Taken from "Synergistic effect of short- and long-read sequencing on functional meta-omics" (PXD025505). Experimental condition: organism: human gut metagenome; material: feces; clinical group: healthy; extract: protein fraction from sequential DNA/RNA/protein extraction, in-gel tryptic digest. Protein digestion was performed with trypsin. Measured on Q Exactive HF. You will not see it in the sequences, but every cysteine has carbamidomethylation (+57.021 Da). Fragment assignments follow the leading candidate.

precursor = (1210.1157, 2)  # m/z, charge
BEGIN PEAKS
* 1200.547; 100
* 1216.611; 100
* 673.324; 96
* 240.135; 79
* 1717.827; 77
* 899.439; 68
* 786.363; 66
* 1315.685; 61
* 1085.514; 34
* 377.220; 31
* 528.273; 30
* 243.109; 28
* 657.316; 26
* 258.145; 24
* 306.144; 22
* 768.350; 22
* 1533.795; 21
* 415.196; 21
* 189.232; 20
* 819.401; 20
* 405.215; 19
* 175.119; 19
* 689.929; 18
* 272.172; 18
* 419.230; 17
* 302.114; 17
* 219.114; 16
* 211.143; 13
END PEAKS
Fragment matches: y2 +SH at 243.109, y5 +TIA at 528.273, y6 +E at 657.316, y7 +E at 786.363, y8 +I at 899.439, y9 +W at 1085.514, y10 +D at 1200.547, y15 at 1717.827, y7-H2O at 768.350, int. VSA-H2O at 240.135, int. VSA at 258.145, int. DW at 302.114, int. SAF at 306.144, int. IDW at 415.196
First choice: PTVFTRVSAFIDWIEETIASH
Chance of being right: 0.90
Modifications: none; Chemical formula: C112H167N27O33; Calculated monoisotopic mass: 2418.2220 Da; Explained intensity: 57%; Backbone bonds with an ion: 8 of 20; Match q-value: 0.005